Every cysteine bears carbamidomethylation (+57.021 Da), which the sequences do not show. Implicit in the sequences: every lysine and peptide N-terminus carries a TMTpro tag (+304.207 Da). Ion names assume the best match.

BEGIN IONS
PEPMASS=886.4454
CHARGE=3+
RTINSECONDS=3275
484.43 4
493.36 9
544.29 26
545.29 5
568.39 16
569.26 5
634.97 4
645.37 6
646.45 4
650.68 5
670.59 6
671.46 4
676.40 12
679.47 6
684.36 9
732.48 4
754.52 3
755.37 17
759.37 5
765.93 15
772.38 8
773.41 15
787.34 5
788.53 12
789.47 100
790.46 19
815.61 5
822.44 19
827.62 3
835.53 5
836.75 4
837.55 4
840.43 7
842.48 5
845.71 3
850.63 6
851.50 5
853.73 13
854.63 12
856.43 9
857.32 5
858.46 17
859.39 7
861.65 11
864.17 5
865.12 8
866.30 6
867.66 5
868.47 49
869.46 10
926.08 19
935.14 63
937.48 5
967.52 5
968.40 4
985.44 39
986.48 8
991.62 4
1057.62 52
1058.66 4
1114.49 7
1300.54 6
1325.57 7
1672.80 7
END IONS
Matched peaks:
- 493.36: y9++
- 544.29: y5+
- 545.29: y5+ isotope
- 645.37: y6+
- 676.40: b4+
- 759.37: y7+
- 787.34: y14++
- 789.47: b5+
- 790.46: b5+ isotope
- 858.46: a6+
- 868.47: b6-H2O+
- 869.46: b6-H2O+ isotope
- 926.08: y17-H2O++
- 935.14: y17++
- 967.52: y9-H2O+
- 985.44: y9+
- 986.48: y9+ isotope
- 991.62: y18++
- 1057.62: b17++
- 1114.49: y10+
- 1300.54: y12+
- 1672.80: b13+
Rank 1: NSAVLPPTCLGEEPENTPANSR (prob. 90%)
Mods: only the fixed ones
Chemical formula: C105[13C]7H182N30[15N]2O40S
Cleavages seen: 9 of 21
Source protein: Protein phosphatase 1H (PPM1H, Q9ULR3)
Protein positions: 183-204
Protein's organism: Homo sapiens
Order taken from the database: N1-V4, P6-T8, C9-L10, G11-E12, P14-E15, P18-R22

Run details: Material from Homo sapiens was analysed. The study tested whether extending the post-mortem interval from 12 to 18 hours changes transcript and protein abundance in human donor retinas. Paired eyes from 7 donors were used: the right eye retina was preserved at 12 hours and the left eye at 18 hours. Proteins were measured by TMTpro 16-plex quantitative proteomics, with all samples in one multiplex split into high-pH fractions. The sample: material: retina (macular punch inferior to fovea); mixed in multiplex: post-mortem interval 12 h and 18 h, 7 donors; fraction: high pH fraction 20% acetonitrile. Protease for the digest: trypsin. Fragmentation was carried out by CID, with Orbitrap Eclipse as the instrument. Fragments were measured at unit resolution, so match them within 0.5 m/z.